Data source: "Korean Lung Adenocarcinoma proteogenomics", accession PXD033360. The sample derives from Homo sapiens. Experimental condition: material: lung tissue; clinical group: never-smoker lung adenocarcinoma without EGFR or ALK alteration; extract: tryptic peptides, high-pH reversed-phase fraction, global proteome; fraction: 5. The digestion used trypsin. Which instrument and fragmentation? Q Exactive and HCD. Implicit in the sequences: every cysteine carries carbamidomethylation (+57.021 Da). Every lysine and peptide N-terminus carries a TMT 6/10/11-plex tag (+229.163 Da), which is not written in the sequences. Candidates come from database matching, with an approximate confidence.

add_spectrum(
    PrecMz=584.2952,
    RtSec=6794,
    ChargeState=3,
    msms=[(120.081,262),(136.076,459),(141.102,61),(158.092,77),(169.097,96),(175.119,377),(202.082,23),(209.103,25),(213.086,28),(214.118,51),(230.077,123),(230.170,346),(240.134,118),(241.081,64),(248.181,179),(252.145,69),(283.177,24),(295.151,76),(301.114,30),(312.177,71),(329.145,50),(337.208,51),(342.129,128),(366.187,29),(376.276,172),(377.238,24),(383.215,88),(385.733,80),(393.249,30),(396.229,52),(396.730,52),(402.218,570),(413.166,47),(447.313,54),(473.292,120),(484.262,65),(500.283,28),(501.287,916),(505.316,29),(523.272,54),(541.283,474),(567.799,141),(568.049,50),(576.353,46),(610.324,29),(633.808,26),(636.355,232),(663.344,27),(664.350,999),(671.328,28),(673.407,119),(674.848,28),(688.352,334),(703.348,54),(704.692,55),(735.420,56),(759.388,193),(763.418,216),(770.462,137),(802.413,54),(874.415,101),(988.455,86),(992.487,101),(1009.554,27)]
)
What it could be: {"GDVYVNDAFGTAHR": "99%"}
PTMs: only the fixed ones
Elemental formula: C74[13C]4H116N21[15N]O24
Calculated monoisotopic mass: 1749.8637 Da
Intensity explained: 75%
Precursor neutral mass: 1749.864 Da
Residues whose order the peaks leave open: G1-D2
Assigned peaks: 120.081 -> Imm-F, 136.076 -> Imm-Y, 158.092 -> y1-NH3, 175.119 -> y1, 202.082 -> int ND-CO, 209.103 -> int AH, 214.118 -> int VN, 230.077 -> int ND, 230.170 -> tag ion, 295.151 -> y2-NH3, 301.114 -> int NDA, 312.177 -> y2, 329.145 -> int VND, 366.187 -> y3-NH3, 383.215 -> y3, 402.218 -> b2, 473.292 -> a3, 484.262 -> y4, 501.287 -> b3, 523.272 -> y5-H2O, 541.283 -> y5, 636.355 -> a4, 664.350 -> b4, 671.328 -> y6-NH3, 688.352 -> y6, 735.420 -> a5, 759.388 -> y7, 763.418 -> b5, 874.415 -> y8, 988.455 -> y9, 992.487 -> b7